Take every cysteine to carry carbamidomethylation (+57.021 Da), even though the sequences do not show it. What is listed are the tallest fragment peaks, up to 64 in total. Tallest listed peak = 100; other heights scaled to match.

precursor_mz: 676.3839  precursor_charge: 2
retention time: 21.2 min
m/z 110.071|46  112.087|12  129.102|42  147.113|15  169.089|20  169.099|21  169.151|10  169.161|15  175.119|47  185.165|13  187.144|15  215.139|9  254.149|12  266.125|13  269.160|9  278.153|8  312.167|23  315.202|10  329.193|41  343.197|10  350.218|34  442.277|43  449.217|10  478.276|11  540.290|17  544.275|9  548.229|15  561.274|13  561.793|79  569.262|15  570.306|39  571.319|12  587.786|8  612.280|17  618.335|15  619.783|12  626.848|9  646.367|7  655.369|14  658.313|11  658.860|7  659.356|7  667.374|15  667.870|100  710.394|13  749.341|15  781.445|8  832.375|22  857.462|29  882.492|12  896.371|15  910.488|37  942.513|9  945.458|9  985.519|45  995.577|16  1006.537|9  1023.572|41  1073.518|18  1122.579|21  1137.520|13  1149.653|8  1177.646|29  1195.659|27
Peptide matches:
- VLHQFRELPGR (confidence 0.99)
PTMs: none; Mass error: +0.9 ppm; Source protein: NADH dehydrogenase [ubiquinone] 1 alpha subcomplex subunit 10, mitochondrial (NDUFA10, O95299); Protein positions: 327-337; Species: Homo sapiens; Order taken from the database: F5-R6, P9-G10
Identified fragments: parent-NH3^2+ = 667.870; y9-NH3^2+ = 561.793; y1 = 175.119; Imm-H = 110.071; y8-NH3 = 985.519; y4 = 442.277; y3 = 329.193; b8 = 1023.572; y9^2+ = 570.306; b7 = 910.488; b3 = 350.218; b10 = 1177.646; y7-NH3 = 857.462; y3-NH3 = 312.167; y9-NH3 = 1122.579; a8 = 995.577; y10-NH3^2+ = 618.335; parent-H2O^2+ = 667.374; HQ internal = 266.125; a2 = 185.165; y6-NH3 = 710.394; QFRE internal = 561.274; a7 = 882.492; y5 = 571.319; Imm-R-NH3 = 112.087; b4 = 478.276; b8-NH3 = 1006.537; y10^2+ = 626.848; a10 = 1149.653; b6 = 781.445

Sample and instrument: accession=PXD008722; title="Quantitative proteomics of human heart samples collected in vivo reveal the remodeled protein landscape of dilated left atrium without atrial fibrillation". Taxon: Homo sapiens. Conditions of this sample: material: right atrium biopsy; clinical group: mitral valve regurgitation; fraction: 5. Digestion protease: trypsin. Mass spectrometer: Q Exactive. Fragmentation method: HCD.